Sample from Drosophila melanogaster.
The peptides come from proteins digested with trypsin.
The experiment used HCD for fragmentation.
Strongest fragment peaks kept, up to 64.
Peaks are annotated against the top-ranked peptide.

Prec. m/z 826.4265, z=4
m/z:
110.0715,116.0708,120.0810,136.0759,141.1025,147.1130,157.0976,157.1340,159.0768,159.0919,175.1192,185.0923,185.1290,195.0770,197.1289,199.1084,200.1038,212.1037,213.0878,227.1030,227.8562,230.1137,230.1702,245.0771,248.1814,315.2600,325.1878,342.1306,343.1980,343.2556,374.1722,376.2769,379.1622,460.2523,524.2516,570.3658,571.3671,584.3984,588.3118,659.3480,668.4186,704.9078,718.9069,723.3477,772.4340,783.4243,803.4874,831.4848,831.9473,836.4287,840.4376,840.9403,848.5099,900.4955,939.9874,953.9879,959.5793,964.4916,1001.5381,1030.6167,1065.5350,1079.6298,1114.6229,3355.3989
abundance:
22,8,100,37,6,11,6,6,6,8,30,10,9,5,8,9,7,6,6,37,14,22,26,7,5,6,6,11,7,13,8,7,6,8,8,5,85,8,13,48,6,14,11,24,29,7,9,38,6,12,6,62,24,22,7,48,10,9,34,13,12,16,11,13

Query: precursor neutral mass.
The neutral mass is 3301.677 Da, from (m/z − 1.00728) × 4.

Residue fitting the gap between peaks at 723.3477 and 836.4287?
The peaks are 113.0810 apart, matching leucine or isoleucine (L/I) with residue mass 113.0841.

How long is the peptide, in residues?
The peptide is 27 residues long.

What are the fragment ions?
175.1192 y(1), 212.1037 y(3)++, 524.2516 y(4), 723.3477 y(6), 836.4287 y(7), 964.4916 y(8), 1065.5350 y(9), 959.5793 b(6), 1030.6167 b(7), 718.9069 b(11)++, 783.4243 b(12)++, 840.9403 b(13)++, 953.9879 b(15)++, 460.2523 y(4)-CH4SO, 588.3118 y(5)-CH4SO, 659.3480 y(6)-CH4SO, 772.4340 y(7)-CH4SO, 900.4955 y(8)-CH4SO, 1001.5381 y(9)-CH4SO, 1114.6229 y(10)-CH4SO, 325.1878 int(ITQ-H2O), 342.1306 int(EDP), 343.1980 int(ITQ), 374.1722 int(PEF), 379.1622 int(ASYG), 120.0810 Imm-F, 136.0759 Imm-Y, 230.1702 intact tag

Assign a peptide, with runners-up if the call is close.
IIDPYK(+229.16)ASYGVEDPEFAITQLAQTTM(+15.99)R
ID confidence: 0.99

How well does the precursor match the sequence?
Theoretical m/z = 826.4259, thus error = +0.8 ppm.